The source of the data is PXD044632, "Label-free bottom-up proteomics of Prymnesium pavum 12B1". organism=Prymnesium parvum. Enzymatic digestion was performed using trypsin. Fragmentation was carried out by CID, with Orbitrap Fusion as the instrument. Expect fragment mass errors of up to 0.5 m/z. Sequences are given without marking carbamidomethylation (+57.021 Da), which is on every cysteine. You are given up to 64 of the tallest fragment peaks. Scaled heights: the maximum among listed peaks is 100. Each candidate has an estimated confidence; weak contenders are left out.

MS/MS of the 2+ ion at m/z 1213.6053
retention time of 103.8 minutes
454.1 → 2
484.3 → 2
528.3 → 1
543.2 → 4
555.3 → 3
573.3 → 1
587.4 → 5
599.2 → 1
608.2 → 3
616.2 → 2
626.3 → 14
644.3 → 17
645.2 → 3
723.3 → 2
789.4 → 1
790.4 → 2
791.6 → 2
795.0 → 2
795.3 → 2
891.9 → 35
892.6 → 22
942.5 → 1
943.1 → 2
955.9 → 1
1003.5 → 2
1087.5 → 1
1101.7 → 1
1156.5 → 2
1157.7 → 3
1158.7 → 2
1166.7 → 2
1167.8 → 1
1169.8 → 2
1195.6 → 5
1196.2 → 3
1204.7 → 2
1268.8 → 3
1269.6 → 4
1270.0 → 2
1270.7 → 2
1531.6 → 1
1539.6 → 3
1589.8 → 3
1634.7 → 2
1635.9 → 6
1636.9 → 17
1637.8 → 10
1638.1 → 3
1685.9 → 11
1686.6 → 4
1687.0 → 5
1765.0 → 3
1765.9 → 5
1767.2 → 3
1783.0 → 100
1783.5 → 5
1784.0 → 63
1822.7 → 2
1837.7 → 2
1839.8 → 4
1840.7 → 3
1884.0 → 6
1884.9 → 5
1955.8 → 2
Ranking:
  EEAAAATPPPPVEYSESLPMLVK | 90%
Modifications: none
Formula: C109H172N24O36S
Calculated mass: 2425.2087 Da
Error: -5.2 ppm
Matched intensity: 51%
Backbone bonds with an ion: 5 of 22
Protein match: Uncharacterized protein (AB1Y20_002454, A0AB34JB50)
Neutral mass: 2425.196 Da
Order taken from the database: E1-A6, P10-L18, P19-K23
Fragment assignments:
b(6): 543.2
y(5): 587.4
b(7)-H2O: 626.3
b(7): 644.3
b(7) M+1: 645.2
b(8)-H2O: 723.3
y(14) 2+: 795.0
y(16) 2+: 891.9
y(15): 1685.9
y(16)-H2O: 1765.0
y(16)-NH3: 1765.9
y(16): 1783.0
b(18): 1839.8
b(18) M+1: 1840.7
y(17): 1884.0
y(17) M+1: 1884.9